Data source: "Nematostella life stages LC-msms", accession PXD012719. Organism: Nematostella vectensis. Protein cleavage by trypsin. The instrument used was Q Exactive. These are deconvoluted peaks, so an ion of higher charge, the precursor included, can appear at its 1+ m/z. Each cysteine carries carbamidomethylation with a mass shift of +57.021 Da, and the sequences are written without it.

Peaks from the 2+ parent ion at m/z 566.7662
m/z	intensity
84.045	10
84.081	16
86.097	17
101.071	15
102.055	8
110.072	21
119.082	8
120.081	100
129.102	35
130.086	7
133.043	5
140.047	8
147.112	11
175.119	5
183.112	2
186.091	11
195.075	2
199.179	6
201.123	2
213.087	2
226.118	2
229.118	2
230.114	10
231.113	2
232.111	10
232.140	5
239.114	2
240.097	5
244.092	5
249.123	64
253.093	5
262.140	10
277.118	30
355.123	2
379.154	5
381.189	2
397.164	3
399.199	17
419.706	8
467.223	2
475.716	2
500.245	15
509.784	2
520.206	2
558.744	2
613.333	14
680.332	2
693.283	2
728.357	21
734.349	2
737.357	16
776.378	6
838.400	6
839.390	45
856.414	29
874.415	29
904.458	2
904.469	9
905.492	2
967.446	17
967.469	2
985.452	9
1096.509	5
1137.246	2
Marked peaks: 147.112 [y1] | 262.140 [y2] | 399.199 [y3] | 500.245 [y4] | 613.333 [y5] | 728.357 [y6] | 856.414 [y7] | 985.452 [y8] | 277.118 [b2] | 520.206 [b4] | 129.102 [y1-H2O] | 130.086 [y1-NH3] | 381.189 [y3-H2O] | 838.400 [y7-H2O] | 839.390 [y7-NH3] | 419.706 [y7-H2O^2] | 967.446 [y8-H2O] | 249.123 [a2] | 201.123 [int DL-CO] | 229.118 [int DL] | 239.114 [int TH] | 244.092 [int QD] | 253.093 [int HD] | 467.223 [int DLTH] | 84.045 [Imm-E-H2O] | 84.081 [Imm-K-NH3] | 86.097 [Imm-L/I] | 101.071 [Imm-Q] | 102.055 [Imm-E] | 110.072 [Imm-H] | 120.081 [Imm-F]
Candidate sequences:
#1 FEQDLTHDK | 0.99
Theoretical neutral mass: 1131.5197 Da
Mass error: -1.6 ppm
Matched intensity: 76%
Bond coverage: 8 of 8
Protein match: Serpin domain-containing protein (NEMVEDRAFT_v1g122048, A7SKW7)
Protein's organism: Nematostella vectensis
Neutral mass: 1131.518 Da
Residues the ladder does not order: none